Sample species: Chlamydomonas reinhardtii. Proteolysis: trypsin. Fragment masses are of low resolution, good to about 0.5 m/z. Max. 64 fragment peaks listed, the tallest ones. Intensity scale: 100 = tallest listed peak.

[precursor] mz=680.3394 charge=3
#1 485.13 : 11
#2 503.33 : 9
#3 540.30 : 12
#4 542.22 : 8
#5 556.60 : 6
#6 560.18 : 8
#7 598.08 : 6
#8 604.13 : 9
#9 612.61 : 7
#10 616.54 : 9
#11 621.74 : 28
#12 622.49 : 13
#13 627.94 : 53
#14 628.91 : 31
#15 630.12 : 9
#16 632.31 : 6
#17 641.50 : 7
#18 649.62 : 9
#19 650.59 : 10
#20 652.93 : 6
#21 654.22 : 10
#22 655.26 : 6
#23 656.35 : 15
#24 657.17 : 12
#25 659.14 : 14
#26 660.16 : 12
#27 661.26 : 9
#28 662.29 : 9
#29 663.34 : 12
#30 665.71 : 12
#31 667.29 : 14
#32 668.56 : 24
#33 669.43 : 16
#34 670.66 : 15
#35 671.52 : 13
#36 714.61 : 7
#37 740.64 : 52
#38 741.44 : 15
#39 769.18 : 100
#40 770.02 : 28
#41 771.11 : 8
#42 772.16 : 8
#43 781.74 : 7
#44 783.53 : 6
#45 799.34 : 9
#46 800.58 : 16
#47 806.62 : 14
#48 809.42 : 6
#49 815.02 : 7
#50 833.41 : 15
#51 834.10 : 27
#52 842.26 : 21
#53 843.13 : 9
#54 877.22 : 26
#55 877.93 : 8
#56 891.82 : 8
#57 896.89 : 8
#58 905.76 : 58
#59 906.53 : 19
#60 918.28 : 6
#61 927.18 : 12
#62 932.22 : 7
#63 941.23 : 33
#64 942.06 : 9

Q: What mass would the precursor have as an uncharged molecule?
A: In daltons, 2037.996, from (m/z − 1.00728) × 3.

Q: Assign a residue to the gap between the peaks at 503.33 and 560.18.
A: Peak-to-peak difference 56.85; matches glycine (G), residue mass 57.02.

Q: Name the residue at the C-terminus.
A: Lysine, K.

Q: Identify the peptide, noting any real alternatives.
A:
#1 ASAGSEGPAAEGPASTSAAPKPK: 0.99

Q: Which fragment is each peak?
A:
503.33,b6
540.30,y5
560.18,b7
627.94,y21+++
656.35,y14++
740.64,y16++
769.18,y17++
799.34,b10 or y8
833.41,y18++
877.22,y19++
905.76,y20++
941.23,y21++

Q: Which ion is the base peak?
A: The peak at m/z 769.18 comes from y17++, that is, the last 17 residues (GPAAEGPASTSAAPKPK), charge 2+.